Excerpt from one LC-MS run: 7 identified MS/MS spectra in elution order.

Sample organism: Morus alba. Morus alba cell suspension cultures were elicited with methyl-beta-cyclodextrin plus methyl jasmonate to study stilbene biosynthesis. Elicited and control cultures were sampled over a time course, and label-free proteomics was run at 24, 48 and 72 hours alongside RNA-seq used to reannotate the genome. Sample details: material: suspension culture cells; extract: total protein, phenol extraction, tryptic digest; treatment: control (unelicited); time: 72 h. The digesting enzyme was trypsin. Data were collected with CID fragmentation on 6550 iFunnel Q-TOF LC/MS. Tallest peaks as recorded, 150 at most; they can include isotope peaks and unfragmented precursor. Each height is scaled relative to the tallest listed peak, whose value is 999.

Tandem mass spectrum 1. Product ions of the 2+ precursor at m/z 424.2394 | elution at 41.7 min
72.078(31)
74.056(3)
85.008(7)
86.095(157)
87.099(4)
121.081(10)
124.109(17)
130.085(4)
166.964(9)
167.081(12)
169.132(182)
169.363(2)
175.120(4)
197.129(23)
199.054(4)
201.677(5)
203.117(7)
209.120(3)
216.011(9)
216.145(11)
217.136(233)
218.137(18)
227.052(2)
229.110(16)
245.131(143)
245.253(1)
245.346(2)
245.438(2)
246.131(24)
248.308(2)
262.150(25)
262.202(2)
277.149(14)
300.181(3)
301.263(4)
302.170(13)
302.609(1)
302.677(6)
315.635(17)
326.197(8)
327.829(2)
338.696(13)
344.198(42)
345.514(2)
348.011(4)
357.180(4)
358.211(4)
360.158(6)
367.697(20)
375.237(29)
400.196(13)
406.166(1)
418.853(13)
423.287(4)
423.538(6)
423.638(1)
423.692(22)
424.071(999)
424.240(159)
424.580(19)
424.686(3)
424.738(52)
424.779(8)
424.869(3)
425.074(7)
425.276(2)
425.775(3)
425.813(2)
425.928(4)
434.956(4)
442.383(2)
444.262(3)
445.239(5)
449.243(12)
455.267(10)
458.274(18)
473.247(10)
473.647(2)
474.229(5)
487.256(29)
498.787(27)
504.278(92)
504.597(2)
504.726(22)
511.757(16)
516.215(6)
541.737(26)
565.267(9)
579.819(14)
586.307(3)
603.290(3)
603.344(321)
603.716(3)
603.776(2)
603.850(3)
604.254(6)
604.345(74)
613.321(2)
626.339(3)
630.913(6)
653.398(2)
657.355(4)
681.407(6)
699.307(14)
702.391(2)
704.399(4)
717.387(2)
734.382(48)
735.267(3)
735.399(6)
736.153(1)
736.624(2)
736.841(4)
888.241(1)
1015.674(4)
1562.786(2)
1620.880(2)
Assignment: LMVELSR (prob. 0.99)
Bond coverage: 6 of 6 | Protein: T-complex protein 1 subunit epsilon (L484_027635, W9RKH7) | Position in protein: 86-92 | Order not shown by the fragments: none
Fragment matches: 86.095 imm. L/I; 87.099 imm. L/I isotope; 175.120 y1; 217.136 a2; 218.137 a2 isotope; 245.131 b2; 262.150 y2; 344.198 b3; 358.211 y3-NH3; 360.158 internal MVE; 367.697 y6++; 375.237 y3; 424.240 parent++; 424.738 parent++ isotope; 473.247 b4; 487.256 y4-NH3; 504.278 y4; 603.344 y5; 734.382 y6

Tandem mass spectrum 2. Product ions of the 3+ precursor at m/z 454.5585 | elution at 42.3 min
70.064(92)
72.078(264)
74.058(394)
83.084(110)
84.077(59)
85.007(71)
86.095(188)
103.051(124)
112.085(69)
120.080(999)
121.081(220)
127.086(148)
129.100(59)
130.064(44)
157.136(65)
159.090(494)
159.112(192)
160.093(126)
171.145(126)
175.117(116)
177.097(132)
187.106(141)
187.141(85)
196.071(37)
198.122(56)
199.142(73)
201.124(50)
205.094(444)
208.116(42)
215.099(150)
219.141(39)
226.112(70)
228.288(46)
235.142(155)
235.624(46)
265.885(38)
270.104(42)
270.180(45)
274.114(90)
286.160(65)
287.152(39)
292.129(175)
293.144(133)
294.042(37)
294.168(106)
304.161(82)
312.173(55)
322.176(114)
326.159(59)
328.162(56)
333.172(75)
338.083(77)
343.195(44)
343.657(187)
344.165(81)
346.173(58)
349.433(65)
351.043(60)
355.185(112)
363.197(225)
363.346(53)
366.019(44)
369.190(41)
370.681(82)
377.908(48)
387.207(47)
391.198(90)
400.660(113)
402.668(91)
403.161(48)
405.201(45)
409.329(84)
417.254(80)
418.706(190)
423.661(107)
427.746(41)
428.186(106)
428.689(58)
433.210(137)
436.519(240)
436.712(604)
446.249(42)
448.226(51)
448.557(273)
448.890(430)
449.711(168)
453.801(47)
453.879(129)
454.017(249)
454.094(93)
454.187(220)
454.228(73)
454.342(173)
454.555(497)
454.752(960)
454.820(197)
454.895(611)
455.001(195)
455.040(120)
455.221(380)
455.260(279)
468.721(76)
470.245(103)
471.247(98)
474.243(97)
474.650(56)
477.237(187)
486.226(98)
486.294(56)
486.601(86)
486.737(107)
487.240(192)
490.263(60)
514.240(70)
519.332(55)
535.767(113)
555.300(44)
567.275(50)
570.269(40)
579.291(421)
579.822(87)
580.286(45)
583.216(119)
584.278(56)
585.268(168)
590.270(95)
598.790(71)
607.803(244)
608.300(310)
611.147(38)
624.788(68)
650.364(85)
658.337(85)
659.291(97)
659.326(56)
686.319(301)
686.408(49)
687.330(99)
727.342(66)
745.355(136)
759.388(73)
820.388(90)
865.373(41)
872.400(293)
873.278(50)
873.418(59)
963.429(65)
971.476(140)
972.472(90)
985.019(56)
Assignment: FGSVVWTDGTHR (prob. 0.99)
Bond coverage: 10 of 11 | Protein: Subtilisin-like protease (L484_008170, W9SXT6) | Position in protein: 798-809 | Order not shown by the fragments: G9-T10
Fragment matches: 72.078 imm. V; 112.085 imm. R-NH3; 120.080 imm. F; 159.090 imm. W; 159.112 internal SV-CO; 160.093 imm. W isotope; 175.117 y1; 187.106 internal SV; 199.142 internal VV; 205.094 b2; 235.624 y4++; 274.114 b3-H2O; 292.129 b3; 293.144 y5++; 294.168 y2-H2O; 312.173 y2; 343.195 internal GSVV; 343.657 y6++; 391.198 b4; 403.161 internal WTD; 428.186 y7-NH3++; 428.689 y7-NH3++ isotope; 436.712 y7++; 448.557 parent-H2O+++; 448.890 parent-NH3+++; 454.555 parent+++; 470.245 y4; 477.237 y8-H2O++; 490.263 b5; 535.767 y9++; 579.291 y10++; 585.268 y5; 598.790 y11-H2O++; 607.803 y11++; 608.300 y11++ isotope; 658.337 b6-H2O; 686.319 y6; 759.388 b7-H2O; 872.400 y7; 971.476 y8; 972.472 y8 isotope

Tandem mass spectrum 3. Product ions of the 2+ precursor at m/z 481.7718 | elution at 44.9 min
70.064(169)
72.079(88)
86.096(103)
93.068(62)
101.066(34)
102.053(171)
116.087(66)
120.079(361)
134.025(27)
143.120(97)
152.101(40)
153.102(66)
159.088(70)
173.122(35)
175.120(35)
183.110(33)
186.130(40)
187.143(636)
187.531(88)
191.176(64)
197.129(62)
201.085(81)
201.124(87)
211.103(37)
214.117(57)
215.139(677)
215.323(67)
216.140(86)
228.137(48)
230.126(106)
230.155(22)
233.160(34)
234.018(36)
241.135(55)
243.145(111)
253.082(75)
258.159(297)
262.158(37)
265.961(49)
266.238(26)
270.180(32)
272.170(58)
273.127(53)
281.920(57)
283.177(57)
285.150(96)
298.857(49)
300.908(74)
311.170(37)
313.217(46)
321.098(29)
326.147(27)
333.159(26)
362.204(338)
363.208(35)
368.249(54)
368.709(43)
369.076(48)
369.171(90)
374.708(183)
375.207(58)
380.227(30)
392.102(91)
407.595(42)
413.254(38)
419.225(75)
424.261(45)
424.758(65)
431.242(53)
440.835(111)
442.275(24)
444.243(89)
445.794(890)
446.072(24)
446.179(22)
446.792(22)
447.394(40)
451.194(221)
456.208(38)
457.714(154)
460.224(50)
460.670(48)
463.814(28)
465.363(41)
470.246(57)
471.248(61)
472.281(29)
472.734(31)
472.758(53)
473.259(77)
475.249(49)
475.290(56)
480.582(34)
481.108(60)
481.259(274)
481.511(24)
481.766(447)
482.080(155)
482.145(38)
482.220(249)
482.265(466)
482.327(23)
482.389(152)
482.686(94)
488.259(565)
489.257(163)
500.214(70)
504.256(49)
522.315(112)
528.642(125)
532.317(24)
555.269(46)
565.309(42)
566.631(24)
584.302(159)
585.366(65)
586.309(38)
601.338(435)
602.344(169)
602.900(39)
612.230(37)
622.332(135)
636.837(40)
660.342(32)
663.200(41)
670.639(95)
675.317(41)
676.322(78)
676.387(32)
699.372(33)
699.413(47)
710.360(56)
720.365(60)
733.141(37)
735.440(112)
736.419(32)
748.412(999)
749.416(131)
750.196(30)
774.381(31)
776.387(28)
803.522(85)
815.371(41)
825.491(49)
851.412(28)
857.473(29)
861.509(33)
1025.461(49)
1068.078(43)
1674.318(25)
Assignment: TLFLGGAGAR (prob. 0.90)
Bond coverage: 6 of 9 | Order not shown by the fragments: G6-A9
Fragment matches: 86.096 imm. L/I; 120.079 imm. F; 175.120 y1; 187.143 a2; 197.129 b2-H2O; 215.139 b2; 216.140 b2 isotope; 362.204 b3; 363.208 b3 isotope; 374.708 y8++; 375.207 y8++ isotope; 431.242 y5; 473.259 parent-NH3++; 475.290 b4; 488.259 y6; 532.317 b5; 601.338 y7; 602.344 y7 isotope; 699.372 b8-H2O; 748.412 y8; 749.416 y8 isotope; 861.509 y9

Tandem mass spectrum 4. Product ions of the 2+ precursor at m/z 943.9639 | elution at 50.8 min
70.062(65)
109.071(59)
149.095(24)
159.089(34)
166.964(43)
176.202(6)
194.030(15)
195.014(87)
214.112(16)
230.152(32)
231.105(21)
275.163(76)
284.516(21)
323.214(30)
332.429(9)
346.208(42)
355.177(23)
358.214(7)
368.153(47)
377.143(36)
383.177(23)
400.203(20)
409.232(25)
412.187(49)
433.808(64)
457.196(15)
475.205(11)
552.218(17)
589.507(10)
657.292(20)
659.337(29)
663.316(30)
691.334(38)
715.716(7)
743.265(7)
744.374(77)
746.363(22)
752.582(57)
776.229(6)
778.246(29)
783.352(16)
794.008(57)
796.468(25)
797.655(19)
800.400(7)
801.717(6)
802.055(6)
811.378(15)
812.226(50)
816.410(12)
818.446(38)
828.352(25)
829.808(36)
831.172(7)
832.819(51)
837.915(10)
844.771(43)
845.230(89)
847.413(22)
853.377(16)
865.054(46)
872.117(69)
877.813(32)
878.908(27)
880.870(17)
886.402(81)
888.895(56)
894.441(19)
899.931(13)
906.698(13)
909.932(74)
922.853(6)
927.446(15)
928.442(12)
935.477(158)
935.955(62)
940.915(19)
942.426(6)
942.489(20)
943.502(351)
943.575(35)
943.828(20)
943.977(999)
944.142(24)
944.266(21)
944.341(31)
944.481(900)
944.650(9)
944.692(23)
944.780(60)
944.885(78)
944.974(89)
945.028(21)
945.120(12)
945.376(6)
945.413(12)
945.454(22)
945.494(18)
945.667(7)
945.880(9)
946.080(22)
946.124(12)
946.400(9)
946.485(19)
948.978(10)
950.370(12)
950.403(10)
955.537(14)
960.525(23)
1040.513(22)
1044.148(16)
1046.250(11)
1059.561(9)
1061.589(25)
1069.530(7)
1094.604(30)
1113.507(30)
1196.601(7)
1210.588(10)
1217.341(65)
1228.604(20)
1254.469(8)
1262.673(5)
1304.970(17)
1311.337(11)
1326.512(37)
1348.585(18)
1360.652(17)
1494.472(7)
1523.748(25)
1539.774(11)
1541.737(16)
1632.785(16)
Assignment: VNWAGYHVITSPSEAQK (prob. 0.90)
Bond coverage: 9 of 16 | Protein: Pectinesterase (L484_012896, W9S4J9) | Position in protein: 512-528 | Order not shown by the fragments: N2-W3, A4-Y6, P12-E14, A15-K17
Fragment matches: 70.062 imm. P; 159.089 imm. W; 346.208 y3; 383.177 b3-NH3; 400.203 b3; 659.337 y6; 744.374 y14++; 746.363 y7; 847.413 y8; 894.441 y16++; 927.446 b8; 928.442 b8 isotope; 935.477 parent-NH3++; 943.977 parent++; 1040.513 b9; 1059.561 y10; 1196.601 y11; 1210.588 b11-H2O; 1228.604 b11; 1523.748 b14-H2O; 1541.737 b14

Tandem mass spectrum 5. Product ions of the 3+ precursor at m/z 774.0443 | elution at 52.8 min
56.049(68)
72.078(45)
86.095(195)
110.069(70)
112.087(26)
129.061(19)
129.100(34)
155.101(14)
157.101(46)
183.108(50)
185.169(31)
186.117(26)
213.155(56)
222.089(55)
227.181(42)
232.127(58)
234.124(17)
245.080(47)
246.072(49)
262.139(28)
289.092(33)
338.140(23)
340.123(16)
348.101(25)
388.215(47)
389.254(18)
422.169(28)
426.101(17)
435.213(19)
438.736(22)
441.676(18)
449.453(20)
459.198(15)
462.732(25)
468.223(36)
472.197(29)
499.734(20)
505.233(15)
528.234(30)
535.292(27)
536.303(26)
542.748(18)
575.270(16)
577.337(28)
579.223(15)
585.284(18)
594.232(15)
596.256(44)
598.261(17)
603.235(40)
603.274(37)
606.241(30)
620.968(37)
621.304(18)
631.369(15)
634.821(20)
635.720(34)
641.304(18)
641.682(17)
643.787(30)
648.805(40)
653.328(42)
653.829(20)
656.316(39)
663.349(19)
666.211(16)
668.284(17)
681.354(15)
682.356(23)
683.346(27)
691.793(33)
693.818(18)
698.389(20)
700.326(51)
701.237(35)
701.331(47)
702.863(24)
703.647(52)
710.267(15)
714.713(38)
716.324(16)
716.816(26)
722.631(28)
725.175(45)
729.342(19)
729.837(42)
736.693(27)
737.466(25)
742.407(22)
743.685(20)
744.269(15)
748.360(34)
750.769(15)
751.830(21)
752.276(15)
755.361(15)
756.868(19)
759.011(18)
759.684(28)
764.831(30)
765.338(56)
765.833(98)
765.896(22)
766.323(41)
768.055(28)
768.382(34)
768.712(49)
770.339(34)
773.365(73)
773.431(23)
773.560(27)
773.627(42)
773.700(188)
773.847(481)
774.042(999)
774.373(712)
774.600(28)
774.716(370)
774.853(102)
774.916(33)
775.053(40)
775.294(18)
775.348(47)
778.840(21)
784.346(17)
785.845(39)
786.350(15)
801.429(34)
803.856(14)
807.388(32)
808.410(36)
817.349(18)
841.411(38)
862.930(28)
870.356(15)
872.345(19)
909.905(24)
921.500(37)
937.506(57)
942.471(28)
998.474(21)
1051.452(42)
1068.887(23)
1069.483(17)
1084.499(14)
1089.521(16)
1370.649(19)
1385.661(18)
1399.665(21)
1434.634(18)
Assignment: IC(+57.02)ANHLVLPSMSVQEHAGNDK (prob. 0.90)
Bond coverage: 8 of 20 | Protein: Ran-binding protein 1-b-like protein (L484_007590, W9RUR3) | Position in protein: 95-115 | Order not shown by the fragments: I1-N4, L6-V7, P9-M11, S12-Q14, H16-N19, D20-K21
Fragment matches: 72.078 imm. V; 86.095 imm. L/I; 110.069 imm. H; 262.139 y2; 459.198 b4; 542.748 y10++; 579.223 b5-NH3; 596.256 b5; 641.304 y6; 653.328 b12-H2O++; 653.829 b12-H2O++ isotope; 691.793 y13-NH3++; 700.326 y13++; 702.863 b13-H2O++; 748.360 y14-NH3++; 756.868 y14++; 768.055 parent-H2O+++; 770.339 y7; 774.042 parent+++; 774.373 parent+++ isotope; 808.410 b7; 862.930 y16++; 921.500 b8; 1084.499 y10

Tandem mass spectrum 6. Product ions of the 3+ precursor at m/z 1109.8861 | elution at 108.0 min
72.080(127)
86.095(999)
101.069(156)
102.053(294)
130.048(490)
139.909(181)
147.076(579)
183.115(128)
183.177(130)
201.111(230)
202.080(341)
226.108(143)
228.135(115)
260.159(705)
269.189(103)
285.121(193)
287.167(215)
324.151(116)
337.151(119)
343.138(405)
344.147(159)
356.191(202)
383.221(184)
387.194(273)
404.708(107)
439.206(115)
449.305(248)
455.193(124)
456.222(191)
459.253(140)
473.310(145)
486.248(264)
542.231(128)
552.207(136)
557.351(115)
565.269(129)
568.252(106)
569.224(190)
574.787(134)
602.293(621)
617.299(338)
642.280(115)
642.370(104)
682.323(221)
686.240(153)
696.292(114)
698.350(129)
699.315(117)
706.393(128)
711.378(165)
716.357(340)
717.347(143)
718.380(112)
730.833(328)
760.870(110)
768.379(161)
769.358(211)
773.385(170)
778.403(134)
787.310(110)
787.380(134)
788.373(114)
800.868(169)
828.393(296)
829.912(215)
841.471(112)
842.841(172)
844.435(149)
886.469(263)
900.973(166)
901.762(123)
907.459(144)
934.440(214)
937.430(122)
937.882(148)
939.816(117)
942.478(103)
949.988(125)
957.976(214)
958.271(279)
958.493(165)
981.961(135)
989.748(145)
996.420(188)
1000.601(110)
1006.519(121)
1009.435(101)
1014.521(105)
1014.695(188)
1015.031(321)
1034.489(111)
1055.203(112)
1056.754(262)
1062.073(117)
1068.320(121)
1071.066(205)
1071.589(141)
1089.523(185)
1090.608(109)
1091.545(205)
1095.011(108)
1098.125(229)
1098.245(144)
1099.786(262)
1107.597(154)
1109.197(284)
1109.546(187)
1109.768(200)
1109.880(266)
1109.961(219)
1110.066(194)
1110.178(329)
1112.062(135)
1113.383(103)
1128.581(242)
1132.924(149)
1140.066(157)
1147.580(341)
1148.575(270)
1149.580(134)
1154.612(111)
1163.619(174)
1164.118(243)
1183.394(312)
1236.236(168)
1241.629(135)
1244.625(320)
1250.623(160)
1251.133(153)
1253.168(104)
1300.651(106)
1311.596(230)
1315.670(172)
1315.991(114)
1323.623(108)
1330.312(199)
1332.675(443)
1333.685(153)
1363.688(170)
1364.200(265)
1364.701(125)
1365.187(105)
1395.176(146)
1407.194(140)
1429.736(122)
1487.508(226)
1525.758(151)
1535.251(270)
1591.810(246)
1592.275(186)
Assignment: LPLWHEELEPQNSLLDILNASSPEPMNIQ (prob. 0.90)
Bond coverage: 11 of 28 | Protein: Proteasome subunit beta (L484_019878, W9S9W3) | Position in protein: 217-245 | Order not shown by the fragments: L1-E9, Q11-S13, L14-D16, N19-A20, P23-E24, P25-N27
Fragment matches: 86.095 imm. L/I; 130.048 y1-NH3; 147.076 y1; 260.159 y2; 356.191 y3-H2O; 455.193 internal PEPM; 602.293 y5; 682.323 internal PEPMNI; 787.380 b13++; 828.393 y7; 957.976 b16++; 1014.521 b17++; 1062.073 b18-H2O++; 1071.066 b18++; 1109.880 parent+++; 1147.580 b9; 1148.575 b9 isotope; 1149.580 b9 2nd isotope; 1154.612 b20-H2O++; 1163.619 b20++; 1164.118 b20++ isotope; 1241.629 b22-H2O++; 1244.625 b10; 1250.623 b22++; 1251.133 b22++ isotope; 1363.688 b24++; 1364.200 b24++ isotope; 1364.701 b24++ 2nd isotope; 1525.758 b27-H2O++

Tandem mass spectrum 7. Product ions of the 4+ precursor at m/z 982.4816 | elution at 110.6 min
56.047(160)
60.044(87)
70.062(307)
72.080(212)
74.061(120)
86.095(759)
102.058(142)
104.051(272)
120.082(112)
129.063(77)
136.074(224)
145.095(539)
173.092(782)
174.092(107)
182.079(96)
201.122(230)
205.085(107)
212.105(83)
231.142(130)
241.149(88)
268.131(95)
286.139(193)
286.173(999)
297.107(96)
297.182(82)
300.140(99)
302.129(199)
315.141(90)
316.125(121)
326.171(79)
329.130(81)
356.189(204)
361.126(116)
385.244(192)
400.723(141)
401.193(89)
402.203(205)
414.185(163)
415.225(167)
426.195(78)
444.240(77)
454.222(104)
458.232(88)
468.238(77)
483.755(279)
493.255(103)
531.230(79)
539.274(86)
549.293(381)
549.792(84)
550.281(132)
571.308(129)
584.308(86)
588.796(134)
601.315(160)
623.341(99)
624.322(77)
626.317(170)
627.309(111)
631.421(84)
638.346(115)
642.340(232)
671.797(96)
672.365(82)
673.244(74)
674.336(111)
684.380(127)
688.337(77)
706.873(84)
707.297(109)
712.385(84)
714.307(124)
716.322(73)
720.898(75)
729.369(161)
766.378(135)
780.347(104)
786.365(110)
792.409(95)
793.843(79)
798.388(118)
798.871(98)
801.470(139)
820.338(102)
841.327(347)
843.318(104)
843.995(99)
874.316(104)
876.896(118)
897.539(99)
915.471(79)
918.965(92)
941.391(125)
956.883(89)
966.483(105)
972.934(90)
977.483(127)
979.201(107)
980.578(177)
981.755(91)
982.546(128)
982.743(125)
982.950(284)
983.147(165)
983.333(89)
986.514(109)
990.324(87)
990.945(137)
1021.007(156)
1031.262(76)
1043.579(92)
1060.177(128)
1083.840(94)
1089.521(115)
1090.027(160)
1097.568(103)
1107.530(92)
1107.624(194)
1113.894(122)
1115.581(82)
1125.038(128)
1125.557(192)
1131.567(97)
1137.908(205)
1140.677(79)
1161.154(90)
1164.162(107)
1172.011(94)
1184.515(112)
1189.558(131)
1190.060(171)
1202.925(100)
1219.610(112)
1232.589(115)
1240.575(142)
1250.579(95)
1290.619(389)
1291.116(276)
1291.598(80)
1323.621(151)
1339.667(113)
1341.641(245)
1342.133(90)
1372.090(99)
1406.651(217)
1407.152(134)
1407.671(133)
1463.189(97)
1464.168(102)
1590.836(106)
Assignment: TALVDAASVSSLMTTTEAVVVELPKDDKDVPAMGGMDY (prob. 0.90)
Bond coverage: 17 of 37 | Protein: Chaperonin CPN60-2 (L484_026880, W9R5Z3) | Position in protein: 402-439 | Order not shown by the fragments: T1-A2, D5-A6, V9-S10, M13-T14, V19-K25, D26-V30, P31-M36
Fragment matches: 60.044 imm. S; 70.062 imm. P; 72.080 imm. V; 74.061 a1; 86.095 imm. L/I; 104.051 imm. M; 136.074 imm. Y; 145.095 a2; 173.092 b2; 182.079 y1; 286.139 internal VDA; 286.173 b3; 297.107 y2; 385.244 b4; 571.308 b6; 624.322 b7-H2O; 642.340 b7; 707.297 y13++; 729.369 b8; 841.327 y8; 915.471 b10; 1089.521 y20++; 1090.027 y20++ isotope; 1097.568 b12-H2O; 1115.581 b12; 1125.038 y21++; 1189.558 y22++; 1190.060 y22++ isotope; 1290.619 y24++; 1291.116 y24++ isotope; 1406.651 y26++; 1407.152 y26++ isotope; 1463.189 y27++